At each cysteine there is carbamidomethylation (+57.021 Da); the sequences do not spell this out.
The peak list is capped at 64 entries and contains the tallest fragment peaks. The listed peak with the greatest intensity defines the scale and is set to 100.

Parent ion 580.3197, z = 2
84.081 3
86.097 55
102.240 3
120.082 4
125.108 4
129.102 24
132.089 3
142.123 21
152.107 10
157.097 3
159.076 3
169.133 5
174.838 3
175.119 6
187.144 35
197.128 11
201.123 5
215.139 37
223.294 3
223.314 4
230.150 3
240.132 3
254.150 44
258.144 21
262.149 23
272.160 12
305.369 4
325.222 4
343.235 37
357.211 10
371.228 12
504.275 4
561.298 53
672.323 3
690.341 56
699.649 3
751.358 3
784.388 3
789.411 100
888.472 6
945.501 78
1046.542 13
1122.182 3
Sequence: LTGVVEGLESR
Confidence: 0.99
Alternative assignments: nothing close
Modified residues: none
Error: +0.3 ppm
Neutral mass: 1158.625 Da
Ions assigned:
84.081 3 ?
86.097 55 immonium L/I
102.240 3 ?
120.082 4 ?
125.108 4 ?
129.102 24 internal GV-CO
132.089 3 ?
142.123 21 ?
152.107 10 ?
157.097 3 internal GV
159.076 3 internal TG
169.133 5 ?
174.838 3 ?
175.119 6 y1
187.144 35 a2
197.128 11 b2-H2O
201.123 5 ?
215.139 37 b2
223.294 3 ?
223.314 4 ?
230.150 3 ?
240.132 3 internal TGV-H2O
254.150 44 b3-H2O
258.144 21 internal TGV
262.149 23 y2
272.160 12 b3
305.369 4 ?
325.222 4 ?
343.235 37 a4
357.211 10 internal TGVV
371.228 12 b4
504.275 4 y4
561.298 53 y5
672.323 3 y6-H2O
690.341 56 y6
699.649 3 ?
751.358 3 ?
784.388 3 ?
789.411 100 y7
888.472 6 y8
945.501 78 y9
1046.542 13 y10
1122.182 3 ?

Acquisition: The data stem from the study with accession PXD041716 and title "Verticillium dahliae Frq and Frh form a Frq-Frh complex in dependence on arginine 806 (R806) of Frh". Source species: Verticillium dahliae JR2. Sample conditions: strain: JR2; material: mycelium; medium: simulated xylem medium; time: 2 days; extract: GFP pull-down eluate. Digestion protease: trypsin. Spectrometer: Q Exactive HF. Note that fragments of known charge are reported as if singly charged.